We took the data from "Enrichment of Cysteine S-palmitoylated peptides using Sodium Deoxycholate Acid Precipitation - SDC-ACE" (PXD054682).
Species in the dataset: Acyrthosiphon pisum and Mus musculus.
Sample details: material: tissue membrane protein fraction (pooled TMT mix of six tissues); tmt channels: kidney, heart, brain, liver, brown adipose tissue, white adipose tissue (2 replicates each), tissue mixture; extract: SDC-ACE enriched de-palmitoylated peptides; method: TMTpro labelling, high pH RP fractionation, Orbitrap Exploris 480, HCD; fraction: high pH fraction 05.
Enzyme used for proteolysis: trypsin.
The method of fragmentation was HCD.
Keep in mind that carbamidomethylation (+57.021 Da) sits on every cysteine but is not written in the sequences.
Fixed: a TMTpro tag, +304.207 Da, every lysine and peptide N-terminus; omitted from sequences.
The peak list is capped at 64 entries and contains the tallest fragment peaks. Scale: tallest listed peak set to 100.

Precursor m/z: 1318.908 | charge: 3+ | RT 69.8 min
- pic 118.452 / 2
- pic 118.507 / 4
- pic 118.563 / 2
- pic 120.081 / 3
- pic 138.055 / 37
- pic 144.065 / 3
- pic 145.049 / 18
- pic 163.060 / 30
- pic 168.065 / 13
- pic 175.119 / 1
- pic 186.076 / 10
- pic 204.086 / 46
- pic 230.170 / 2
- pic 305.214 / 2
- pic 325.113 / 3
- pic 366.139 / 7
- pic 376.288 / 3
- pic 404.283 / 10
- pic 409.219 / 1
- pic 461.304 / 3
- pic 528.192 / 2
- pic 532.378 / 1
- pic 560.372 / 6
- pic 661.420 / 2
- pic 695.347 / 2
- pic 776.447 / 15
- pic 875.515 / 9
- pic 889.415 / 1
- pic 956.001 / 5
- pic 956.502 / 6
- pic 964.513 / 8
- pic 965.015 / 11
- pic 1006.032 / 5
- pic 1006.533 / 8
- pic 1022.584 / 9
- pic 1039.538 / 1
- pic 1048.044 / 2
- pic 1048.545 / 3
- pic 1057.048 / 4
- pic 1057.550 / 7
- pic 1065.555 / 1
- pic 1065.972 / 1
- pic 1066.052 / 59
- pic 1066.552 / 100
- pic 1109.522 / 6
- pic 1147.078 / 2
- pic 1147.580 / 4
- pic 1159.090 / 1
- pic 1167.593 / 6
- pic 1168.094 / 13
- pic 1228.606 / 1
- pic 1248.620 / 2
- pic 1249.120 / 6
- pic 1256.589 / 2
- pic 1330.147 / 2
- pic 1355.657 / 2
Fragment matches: {"y1": 175.119, "y3": 409.219, "y6": 695.347, "b1": 404.283, "b2": 461.304, "b3": 560.372, "b4": 661.420, "b5": 776.447, "b6": 875.515, "b7": 1022.584, "y8-NH3": 889.415, "a1": 376.288, "a3": 532.378, "oxonium HexNAc fragment": 138.055, "oxonium HexNAc fragment": 144.065, "oxonium HexNAc-2H2O": 168.065, "oxonium HexNAc-H2O": 186.076, "oxonium HexNAc": 204.086, "oxonium HexHexNAc": 366.139, "oxonium Hex2HexNAc": 528.192, "Y0++": 964.513, "Y1++": 1066.052, "Y2++": 1167.593, "Y3++": 1248.620, "F immonium": 120.081, "whole tag": 305.214, "Y0++ 13C": 965.015, "Y1++ 13C": 1066.552, "Y2++ 13C": 1168.094, "Y3++ 13C": 1249.120}
Candidate peptides:
  VGVTDVFPN(HexNAc2Hex10)GTQFSR (very likely, 90%)
Molecular formula: C156[13C]7H261N23[15N]2O86
Matched intensity: 76%
Cleavages seen: 10 of 14
From protein: Meprin A subunit beta (Mep1b, Q61847)
Stretches of unproven order: P8-N9, G10-Q12, F13-S14